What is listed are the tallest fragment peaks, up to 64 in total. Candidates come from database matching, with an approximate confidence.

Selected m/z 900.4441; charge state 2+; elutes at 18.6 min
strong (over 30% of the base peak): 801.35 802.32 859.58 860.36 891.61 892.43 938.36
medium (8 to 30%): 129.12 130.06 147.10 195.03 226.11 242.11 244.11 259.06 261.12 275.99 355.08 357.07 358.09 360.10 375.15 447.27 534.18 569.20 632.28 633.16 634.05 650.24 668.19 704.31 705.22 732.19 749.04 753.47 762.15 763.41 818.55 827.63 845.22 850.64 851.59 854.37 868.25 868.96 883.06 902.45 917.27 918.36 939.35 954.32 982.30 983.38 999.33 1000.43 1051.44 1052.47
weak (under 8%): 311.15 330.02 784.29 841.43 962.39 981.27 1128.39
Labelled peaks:
147.10 → y1
259.06 → b2-NH3
261.12 → y2
275.99 → b2
357.07 → b3-H2O
358.09 → b3-NH3
360.10 → y3
375.15 → b3
447.27 → y4
534.18 → y5
633.16 → b5-NH3
634.05 → b5-NH3 13C
650.24 → b5
704.31 → y7
732.19 → b6-NH3
784.29 → y8-NH3
801.35 → y8
802.32 → y8 13C
845.22 → b7-NH3
891.61 → precursor-H2O^2
892.43 → precursor-NH3^2
938.36 → y9
939.35 → y9 13C
981.27 → b8-H2O
982.30 → b8-NH3
983.38 → b8-NH3 13C
999.33 → b8
1000.43 → b8 13C
1051.44 → y10
1052.47 → y10 13C
Candidate sequences:
  QM(ox)VC(cam)DVLHPGLSSVNK (very strong)
Modified residues: oxidation on M2 and carbamidomethylation on C4; Monoisotopic mass: 1798.8706 Da; Intensity explained: 59%; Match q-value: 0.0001; Protein's organism: Drosophila melanogaster; Measured neutral mass: 1798.874 Da; Order not shown by the fragments: Q1-M2, C4-D5, G10-L11

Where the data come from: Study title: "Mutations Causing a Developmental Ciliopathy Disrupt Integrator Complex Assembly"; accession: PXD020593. The study covers Drosophila melanogaster and Homo sapiens. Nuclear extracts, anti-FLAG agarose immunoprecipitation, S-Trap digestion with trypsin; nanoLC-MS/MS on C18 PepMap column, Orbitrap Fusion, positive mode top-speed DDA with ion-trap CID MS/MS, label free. Experimental condition: strain: S2. Cleavage enzyme: trypsin. Instrument used: Orbitrap Fusion. MS2 resolution: low (0.5 m/z tolerance).